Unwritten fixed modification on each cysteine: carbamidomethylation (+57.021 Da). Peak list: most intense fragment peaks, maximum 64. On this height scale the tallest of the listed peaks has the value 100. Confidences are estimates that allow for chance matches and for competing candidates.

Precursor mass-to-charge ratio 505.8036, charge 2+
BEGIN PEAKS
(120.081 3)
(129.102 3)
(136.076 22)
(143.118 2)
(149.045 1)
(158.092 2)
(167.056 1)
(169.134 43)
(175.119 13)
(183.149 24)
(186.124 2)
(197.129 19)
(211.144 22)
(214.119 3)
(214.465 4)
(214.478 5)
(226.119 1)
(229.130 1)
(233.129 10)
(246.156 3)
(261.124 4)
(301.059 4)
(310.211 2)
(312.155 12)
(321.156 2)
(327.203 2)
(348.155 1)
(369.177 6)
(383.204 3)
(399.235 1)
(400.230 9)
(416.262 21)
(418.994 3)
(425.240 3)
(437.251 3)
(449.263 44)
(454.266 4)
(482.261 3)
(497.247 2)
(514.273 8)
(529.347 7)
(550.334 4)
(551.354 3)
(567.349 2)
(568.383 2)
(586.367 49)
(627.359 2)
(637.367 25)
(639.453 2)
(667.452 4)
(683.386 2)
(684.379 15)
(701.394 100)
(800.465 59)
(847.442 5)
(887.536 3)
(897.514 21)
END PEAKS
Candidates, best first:
1) LPVDGIGLAR	very high, 99%
Modifications: none; Elemental formula: C45H79N13O13; Mass error: +0.6 ppm; Bonds covered: 8 of 9; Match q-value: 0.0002; Precursor neutral mass: 1009.593 Da
Matched peaks: 158.092 = y1-NH3, 169.134 = PV-CO internal, 175.119 = y1, 183.149 = a2, 197.129 = PV internal, 211.144 = b2, 229.130 = y2-NH3, 246.156 = y2, 310.211 = b3, 312.155 = PVD internal, 369.177 = PVDG internal, 399.235 = y4-NH3, 416.262 = y4, 425.240 = b4, 449.263 = y9++, 454.266 = a5, 482.261 = b5, 529.347 = y5, 586.367 = y6, 683.386 = y7-H2O, 701.394 = y7, 800.465 = y8, 897.514 = y9

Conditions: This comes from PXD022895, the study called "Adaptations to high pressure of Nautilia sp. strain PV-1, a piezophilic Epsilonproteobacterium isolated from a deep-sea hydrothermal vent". Organism: Nautilia sp. PV-1. Sample details: strain: PV-1; material: cells; genome: NZ_CP026530. Cleaved with trypsin. Instrument = Q Exactive HF.